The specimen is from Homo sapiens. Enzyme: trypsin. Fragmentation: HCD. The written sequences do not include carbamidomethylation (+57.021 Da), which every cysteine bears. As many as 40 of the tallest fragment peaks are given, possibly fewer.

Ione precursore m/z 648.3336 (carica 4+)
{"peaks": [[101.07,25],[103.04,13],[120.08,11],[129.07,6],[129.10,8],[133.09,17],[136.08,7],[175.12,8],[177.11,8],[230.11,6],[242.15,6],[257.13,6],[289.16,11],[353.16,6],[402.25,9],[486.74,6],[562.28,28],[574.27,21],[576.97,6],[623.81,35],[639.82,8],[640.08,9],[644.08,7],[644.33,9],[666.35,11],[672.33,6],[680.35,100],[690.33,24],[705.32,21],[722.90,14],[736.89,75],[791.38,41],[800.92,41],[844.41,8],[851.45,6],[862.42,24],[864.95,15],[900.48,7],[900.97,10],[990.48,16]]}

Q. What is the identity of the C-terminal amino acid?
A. R = arginine.

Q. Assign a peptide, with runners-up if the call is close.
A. QRNYAGRWDVLIQQATQCLNR (firm)

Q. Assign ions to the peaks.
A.
* 175.12 = y1 +R
* 289.16 = y2 +N
* 402.25 = y3 +L
* 791.38 = y6 +TQC
* 862.42 = y7 +A
* 990.48 = y8 +Q
* 562.28 = b4
* 690.33 = b6 +AG
* 574.27 = b9++ +RWD
* 623.81 = b10++ +V
* 680.35 = b11++ +L
* 736.89 = b12++ +I
* 800.92 = b13++ +Q
* 864.95 = b14++ +Q
* 576.97 = b14+++
* 844.41 = y7-H2O
* 486.74 = y8-H2O++
* 101.07 = a1
* 129.07 = int. AG
* 230.11 = int. TQ
* 242.15 = int. IQ
* 257.13 = int. QQ
* 136.08 = imm Y

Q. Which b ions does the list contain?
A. b4, b6, b9, b10, b11, b12, b13 and b14.

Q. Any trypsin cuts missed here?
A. After R2 and R7; 2 in total.